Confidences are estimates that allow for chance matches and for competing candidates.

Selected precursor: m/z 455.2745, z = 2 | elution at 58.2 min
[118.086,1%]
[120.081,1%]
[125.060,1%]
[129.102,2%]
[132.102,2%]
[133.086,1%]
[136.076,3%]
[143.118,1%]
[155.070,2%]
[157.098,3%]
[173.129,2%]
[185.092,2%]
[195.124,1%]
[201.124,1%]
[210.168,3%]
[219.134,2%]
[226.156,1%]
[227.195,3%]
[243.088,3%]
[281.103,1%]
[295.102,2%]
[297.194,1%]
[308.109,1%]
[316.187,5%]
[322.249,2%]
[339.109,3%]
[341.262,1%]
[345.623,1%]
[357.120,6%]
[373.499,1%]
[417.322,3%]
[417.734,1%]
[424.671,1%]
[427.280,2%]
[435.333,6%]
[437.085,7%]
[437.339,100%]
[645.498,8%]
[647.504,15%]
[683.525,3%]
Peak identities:
132.102,y1
201.124,y2-H2O
219.134,y2
226.156,b2
316.187,y3
Interpretation: KPSPLAPSL (very likely, 90%)
Mods: none
Explained intensity: 5%
Cleavages seen: 4 of 8
Protein match: Lysine-specific demethylase 5D (KDM5D, Q9BY66)
Protein's organism: Homo sapiens
Measured neutral mass: 908.534 Da
Residues the ladder does not order: K1-P2, S3-A6

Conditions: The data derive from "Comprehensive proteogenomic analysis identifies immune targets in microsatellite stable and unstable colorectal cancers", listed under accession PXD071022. The sample is from Homo sapiens. The sample: material: primary tumor tissue (colon); clinical group: colorectal adenocarcinoma; extract: HLA class I peptides (W6/32 immunoprecipitation). Peptides analyzed as is, no protease digest. Which instrument? Orbitrap Ascend.